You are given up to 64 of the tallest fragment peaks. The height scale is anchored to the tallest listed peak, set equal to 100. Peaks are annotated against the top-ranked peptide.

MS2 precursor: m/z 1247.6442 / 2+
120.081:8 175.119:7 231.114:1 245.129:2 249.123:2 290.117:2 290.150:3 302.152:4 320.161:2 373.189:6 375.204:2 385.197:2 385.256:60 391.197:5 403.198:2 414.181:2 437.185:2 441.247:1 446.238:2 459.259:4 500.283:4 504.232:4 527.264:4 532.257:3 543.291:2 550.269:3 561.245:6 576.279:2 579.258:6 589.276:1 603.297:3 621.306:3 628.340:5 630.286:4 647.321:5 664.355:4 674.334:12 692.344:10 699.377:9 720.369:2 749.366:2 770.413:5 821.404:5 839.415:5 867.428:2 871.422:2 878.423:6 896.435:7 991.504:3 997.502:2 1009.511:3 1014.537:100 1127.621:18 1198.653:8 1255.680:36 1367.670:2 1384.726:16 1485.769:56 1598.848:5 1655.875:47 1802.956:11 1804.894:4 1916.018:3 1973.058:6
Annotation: 120.081 [immonium F] | 175.119 [y1] | 231.114 [int. FT-H2O] | 245.129 [int. PF] | 249.123 [int. FT] | 290.117 [int. TMG] | 290.150 [b3] | 302.152 [int. MGL] | 320.161 [int. AFT] | 373.189 [b4-H2O] | 375.204 [int. GLFG] | 385.256 [y3] | 391.197 [b4] | 403.198 [int. TMGL] | 437.185 [int. FTMG] | 500.283 [y4] | 504.232 [b5-H2O] | 561.245 [b6-H2O] | 579.258 [b6] | 628.340 [y5] | 630.286 [int. PFAAQD] | 674.334 [b7-H2O] | 692.344 [b7] | 699.377 [y6] | 770.413 [y7] | 821.404 [b8-H2O] | 839.415 [b8] | 878.423 [b9-H2O] | 896.435 [b9] | 991.504 [b10-H2O] | 997.502 [y9-NH3] | 1009.511 [b10] | 1014.537 [y9] | 1127.621 [y10] | 1198.653 [y11] | 1255.680 [y12] | 1367.670 [b14] | 1384.726 [y13] | 1485.769 [y14] | 1598.848 [y15] | 1655.875 [y16] | 1802.956 [y17] | 1916.018 [y18] | 1973.058 [y19]
Best match: AAFTMGLFGITEGAIPFAAQDPLR
Chance of being right: 99%
Next best: none in contention
Mods: none | Explained intensity: 91% | Backbone bonds with an ion: 19 of 23 | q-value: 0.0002 | Measured neutral mass: 2493.274 Da

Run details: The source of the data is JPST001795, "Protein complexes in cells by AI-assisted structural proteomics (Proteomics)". The sample was sourced from Bacillus subtilis subsp. subtilis str. 168. Experimental condition: strain: 168. Digestion: trypsin. Source instrument: Q Exactive.